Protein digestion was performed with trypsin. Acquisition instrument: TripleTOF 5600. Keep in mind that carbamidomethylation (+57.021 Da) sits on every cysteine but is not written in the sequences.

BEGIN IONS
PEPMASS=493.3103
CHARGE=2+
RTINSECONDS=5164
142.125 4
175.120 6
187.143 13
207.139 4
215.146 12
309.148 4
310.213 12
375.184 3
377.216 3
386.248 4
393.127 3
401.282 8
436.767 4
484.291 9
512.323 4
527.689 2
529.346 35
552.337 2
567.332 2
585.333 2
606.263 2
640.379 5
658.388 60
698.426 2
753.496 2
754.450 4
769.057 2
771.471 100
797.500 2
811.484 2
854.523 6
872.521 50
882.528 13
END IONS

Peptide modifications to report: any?
None.

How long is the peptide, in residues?
Its length is 8 residues.

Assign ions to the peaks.
  175.120 y1 +R
  401.282 y3 +IL
  529.346 y4 +Q
  658.388 y5 +E
  771.471 y6 +L
  872.521 y7 +T
  436.767 y7++
  585.333 b5
  811.484 b7 +IL
  512.323 y4-NH3
  640.379 y5-H2O
  754.450 y6-NH3
  854.523 y7-H2O
  310.213 b3-H2O
  187.143 a2
  484.291 p-H2O++

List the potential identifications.
LTLEQILR (99%)

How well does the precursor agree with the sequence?
Theory gives m/z 493.3057; the error is then +9.4 ppm.